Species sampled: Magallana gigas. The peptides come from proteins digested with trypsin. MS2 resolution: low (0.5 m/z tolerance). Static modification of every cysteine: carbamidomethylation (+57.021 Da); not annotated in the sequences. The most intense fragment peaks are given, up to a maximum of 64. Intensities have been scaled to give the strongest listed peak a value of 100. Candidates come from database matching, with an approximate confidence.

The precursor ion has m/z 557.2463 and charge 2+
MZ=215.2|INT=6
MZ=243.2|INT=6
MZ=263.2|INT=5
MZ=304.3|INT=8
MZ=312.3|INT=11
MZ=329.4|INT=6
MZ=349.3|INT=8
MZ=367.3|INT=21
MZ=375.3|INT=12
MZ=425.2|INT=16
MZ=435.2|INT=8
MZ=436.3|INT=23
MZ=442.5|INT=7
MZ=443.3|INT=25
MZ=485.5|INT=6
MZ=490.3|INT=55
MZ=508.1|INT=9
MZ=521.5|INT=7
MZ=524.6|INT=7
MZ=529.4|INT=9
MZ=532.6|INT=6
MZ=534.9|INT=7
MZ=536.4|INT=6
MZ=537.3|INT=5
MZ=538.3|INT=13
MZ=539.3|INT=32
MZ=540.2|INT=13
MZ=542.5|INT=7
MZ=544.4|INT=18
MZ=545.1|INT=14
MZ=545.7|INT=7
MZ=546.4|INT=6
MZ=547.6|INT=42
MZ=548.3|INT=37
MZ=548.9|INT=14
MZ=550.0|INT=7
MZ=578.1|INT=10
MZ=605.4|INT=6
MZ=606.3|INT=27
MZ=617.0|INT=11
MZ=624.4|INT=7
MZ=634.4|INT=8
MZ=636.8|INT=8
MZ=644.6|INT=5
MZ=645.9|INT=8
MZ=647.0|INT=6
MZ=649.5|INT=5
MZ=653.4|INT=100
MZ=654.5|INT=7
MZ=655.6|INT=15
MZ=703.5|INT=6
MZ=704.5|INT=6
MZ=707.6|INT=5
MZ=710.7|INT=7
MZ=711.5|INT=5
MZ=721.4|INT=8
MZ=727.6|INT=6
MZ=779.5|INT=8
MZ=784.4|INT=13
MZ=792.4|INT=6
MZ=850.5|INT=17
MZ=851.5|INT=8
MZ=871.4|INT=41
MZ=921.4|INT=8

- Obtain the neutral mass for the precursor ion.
  Evaluating 2 × (m/z − 1.00728) gives 1112.478 Da.

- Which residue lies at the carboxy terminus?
  Residue: arginine (R).

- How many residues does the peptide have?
  The peptide is 9 residues long.

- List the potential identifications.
  #1 EISMYDAER, probability 99%

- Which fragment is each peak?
  304.3 y2 | 375.3 y3 | 490.3 y4 | 653.4 y5 | 784.4 y6 | 871.4 y7 | 436.3 y7 2+ | 243.2 b2 | 624.4 b5 | 312.3 b3-H2O | 443.3 b4-H2O | 606.3 b5-H2O | 721.4 b6-H2O | 792.4 b7-H2O | 921.4 b8-H2O | 215.2 a2 | 548.3 p-H2O 2+ | 654.5 y5 isotope